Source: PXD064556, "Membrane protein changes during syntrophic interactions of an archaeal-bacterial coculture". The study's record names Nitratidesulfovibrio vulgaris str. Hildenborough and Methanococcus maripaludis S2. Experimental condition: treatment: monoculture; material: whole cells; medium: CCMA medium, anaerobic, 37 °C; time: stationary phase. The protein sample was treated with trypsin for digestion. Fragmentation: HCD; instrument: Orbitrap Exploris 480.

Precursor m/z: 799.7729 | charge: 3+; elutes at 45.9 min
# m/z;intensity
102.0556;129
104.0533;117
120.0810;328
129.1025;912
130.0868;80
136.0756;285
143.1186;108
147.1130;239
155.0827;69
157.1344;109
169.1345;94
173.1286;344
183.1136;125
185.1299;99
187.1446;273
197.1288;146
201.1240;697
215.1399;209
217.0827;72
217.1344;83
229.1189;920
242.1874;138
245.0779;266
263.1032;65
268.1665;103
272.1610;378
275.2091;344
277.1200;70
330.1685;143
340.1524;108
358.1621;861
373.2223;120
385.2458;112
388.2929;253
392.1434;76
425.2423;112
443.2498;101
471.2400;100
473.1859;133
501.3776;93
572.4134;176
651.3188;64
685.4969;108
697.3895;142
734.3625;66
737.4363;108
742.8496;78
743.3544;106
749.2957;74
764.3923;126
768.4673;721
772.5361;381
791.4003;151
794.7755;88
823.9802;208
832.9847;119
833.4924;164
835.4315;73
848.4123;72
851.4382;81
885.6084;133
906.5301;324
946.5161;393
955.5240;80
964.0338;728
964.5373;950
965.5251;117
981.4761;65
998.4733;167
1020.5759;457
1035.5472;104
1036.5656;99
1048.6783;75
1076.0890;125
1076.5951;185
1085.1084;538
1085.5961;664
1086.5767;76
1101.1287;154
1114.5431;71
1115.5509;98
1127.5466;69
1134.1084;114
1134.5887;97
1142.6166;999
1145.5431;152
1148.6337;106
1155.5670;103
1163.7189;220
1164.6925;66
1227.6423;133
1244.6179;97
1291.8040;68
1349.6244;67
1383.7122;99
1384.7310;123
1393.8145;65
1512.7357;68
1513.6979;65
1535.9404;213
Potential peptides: {"IDEIDFEPFKDYLSLAIIKK": "high, 99%"}
PTMs: none; Molecular formula: C114H177N23O33; Precursor error: +3.7 ppm; Cleavages seen: 18 of 19; Protein match: Precorrin-2 C-20 methyltransferase (cbiL, Q6M0F2); Protein's organism: Methanococcus maripaludis
Identified fragments: 1142.6166 y19++ | 964.5373 y16++ isotope | 229.1189 b2 | 129.1025 y1-H2O | 358.1621 b3 | 964.0338 y16++ | 768.4673 y13++ | 201.1240 a2 | 1085.1084 y18++ | 1020.5759 y17++ | 772.5361 y7 | 272.1610 SLA internal | 275.2091 y2 | 120.0810 immonium F | 906.5301 y15++ | 136.0756 immonium Y | 245.0779 DE internal | 388.2929 y3 | 147.1130 y1 | 1163.7189 y10 | 1535.9404 y13 | 823.9802 y14-H2O++ | 1076.5951 y18-NH3++ | 572.4134 y5 | 833.4924 y14++ isotope | 330.1685 a3 | 242.1874 IK internal | 473.1859 DEID internal | 885.6084 y8 | 102.0556 immonium E | 1076.0890 y18-H2O++ | 373.2223 PFK internal | 832.9847 y14++ | 1134.1084 y19-NH3++ | 385.2458 LSLA internal | 157.1344 LA-CO internal | 685.4969 y6 | 340.1524 b3-H2O | 443.2498 a4 | 471.2400 b4 | 185.1299 LA internal | 501.3776 y4 | 130.0868 y1-NH3 | 955.5240 y16-NH3++ | 392.1434 DFE internal | 1048.6783 y9 | 217.0827 DE-CO internal | 277.1200 FE internal | 1291.8040 y11 | 1349.6244 b11 | 263.1032 DF internal | 651.3188 PFKDY internal